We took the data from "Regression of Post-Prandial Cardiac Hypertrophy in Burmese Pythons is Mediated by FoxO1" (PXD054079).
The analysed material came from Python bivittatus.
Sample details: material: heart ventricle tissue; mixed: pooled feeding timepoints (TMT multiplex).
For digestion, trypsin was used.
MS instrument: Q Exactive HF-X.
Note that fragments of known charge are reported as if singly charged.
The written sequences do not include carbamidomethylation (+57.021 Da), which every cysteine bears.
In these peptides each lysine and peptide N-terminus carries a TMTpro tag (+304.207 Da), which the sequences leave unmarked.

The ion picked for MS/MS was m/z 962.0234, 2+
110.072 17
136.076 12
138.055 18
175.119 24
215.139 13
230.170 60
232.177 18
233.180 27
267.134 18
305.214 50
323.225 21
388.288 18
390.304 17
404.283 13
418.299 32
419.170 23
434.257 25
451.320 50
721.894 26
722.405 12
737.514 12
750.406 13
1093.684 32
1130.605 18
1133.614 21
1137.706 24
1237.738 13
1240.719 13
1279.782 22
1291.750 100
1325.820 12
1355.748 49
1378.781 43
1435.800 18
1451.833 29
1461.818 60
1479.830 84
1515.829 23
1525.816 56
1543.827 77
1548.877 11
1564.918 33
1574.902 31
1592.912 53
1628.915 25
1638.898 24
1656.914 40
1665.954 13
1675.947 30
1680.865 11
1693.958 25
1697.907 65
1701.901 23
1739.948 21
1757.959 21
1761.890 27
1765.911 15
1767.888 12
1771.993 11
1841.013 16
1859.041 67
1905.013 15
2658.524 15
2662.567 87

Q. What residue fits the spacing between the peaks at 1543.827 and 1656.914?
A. The gap is 113.087, which matches leucine or isoleucine (L/I), residue mass 113.084.

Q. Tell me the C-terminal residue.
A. Phenylalanine [F].

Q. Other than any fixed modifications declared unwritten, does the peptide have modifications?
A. Yes. Reportable: oxidation on M5.

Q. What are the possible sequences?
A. IKNEM(ox)DSTLTF
Confidence: near certain, 99%
Next best: none

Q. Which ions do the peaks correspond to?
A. y2 267.134 | tag ion 305.214 | a1 390.304 | b1 418.299 | b7²⁺ 721.894 | b4 1093.684 | b5 1240.719 | b6-CH4SO 1291.750 | b6 1355.748 | b7-CH4SO 1378.781 | b8-CH4SO 1479.830 | a8 1515.829 | b8-H2O 1525.816 | b8 1543.827 | b9-CH4SO 1592.912 | a9 1628.915 | b9-H2O 1638.898 | b9 1656.914 | b10-CH4SO 1693.958 | b10-H2O 1739.948 | b10 1757.959